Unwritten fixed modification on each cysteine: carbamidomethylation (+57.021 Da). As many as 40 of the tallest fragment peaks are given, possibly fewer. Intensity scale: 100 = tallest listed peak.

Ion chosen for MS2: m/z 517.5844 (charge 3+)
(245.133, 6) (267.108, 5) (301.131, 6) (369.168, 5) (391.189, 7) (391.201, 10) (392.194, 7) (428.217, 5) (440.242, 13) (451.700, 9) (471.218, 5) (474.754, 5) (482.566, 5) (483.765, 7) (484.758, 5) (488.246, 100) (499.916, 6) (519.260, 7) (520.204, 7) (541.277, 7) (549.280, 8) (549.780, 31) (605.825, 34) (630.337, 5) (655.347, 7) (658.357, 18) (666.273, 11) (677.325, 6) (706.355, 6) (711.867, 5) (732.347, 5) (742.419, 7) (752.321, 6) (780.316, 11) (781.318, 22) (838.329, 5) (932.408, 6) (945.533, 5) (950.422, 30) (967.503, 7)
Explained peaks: 391.189: y3 | 488.246: y4 | 658.357: y6 | 732.347: y12^2+ | 666.273: b5 | 780.316: b6 | 950.422: b8 | 471.218: y4-NH3 | 932.408: b8-H2O | 752.321: a6 | 301.131: internal-YH
Best hit: SMYHFNIGIPTDR (confidence 50%); alternatively SMYHFNIGLPTDR (confidence 50%)

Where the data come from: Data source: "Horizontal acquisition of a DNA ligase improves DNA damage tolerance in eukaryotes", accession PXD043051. Taxonomy: Adineta vaga. Sample conditions: material: whole animal soluble protein extract. Enzyme used for proteolysis: trypsin. Instrument = timsTOF Pro.